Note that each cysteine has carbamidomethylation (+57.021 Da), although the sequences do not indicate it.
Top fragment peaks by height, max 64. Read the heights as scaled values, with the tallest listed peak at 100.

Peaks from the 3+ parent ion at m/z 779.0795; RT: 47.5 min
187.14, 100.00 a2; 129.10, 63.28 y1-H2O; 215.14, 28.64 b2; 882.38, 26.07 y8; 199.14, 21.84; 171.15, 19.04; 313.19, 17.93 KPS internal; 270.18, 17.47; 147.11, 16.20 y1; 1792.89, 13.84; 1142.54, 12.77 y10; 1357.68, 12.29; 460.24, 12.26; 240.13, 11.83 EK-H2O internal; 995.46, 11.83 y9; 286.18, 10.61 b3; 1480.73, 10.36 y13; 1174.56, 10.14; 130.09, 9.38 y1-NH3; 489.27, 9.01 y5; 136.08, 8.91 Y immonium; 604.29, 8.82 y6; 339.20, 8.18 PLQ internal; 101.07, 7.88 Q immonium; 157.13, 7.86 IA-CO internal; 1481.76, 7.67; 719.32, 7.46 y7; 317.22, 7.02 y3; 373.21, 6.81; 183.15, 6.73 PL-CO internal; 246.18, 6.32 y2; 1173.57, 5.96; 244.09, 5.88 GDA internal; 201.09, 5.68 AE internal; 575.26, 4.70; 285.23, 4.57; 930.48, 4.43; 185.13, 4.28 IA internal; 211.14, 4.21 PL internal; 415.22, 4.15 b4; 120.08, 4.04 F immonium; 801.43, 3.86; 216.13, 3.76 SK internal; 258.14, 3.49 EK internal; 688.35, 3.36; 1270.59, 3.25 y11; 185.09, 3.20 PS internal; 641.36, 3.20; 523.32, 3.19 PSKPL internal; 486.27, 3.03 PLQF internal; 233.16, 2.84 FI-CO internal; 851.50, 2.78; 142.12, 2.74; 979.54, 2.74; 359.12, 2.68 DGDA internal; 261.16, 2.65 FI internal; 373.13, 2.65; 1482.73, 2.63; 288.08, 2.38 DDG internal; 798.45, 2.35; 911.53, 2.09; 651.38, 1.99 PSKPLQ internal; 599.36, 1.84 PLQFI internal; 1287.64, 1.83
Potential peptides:
#1 TIAEKPSKPLQFIYDDGDAVK: almost certain
Formula: C106H167N25O34
Calculated monoisotopic mass: 2334.2107 Da
Share of listed intensity explained: 73%
Backbone bonds with an ion: 14 of 20
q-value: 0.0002
Protein: Formate--tetrahydrofolate ligase (fhs, S6A2T9)
Order taken from the database: T1-I2, K5-K8, P9-L10, G17-D18
Probably mixed in: VVAINEELLDSPEK/2 at m/z 778.42, with b2 199.14, b3 270.18, y3 373.21, y4 460.24, y5 575.26, y6 688.35, y7 801.43, y8 930.48, y10 1173.57, y12 1357.68

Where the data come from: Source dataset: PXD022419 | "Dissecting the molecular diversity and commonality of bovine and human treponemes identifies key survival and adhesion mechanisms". Protease: trypsin. Tandem mass spectra were obtained on Q Exactive.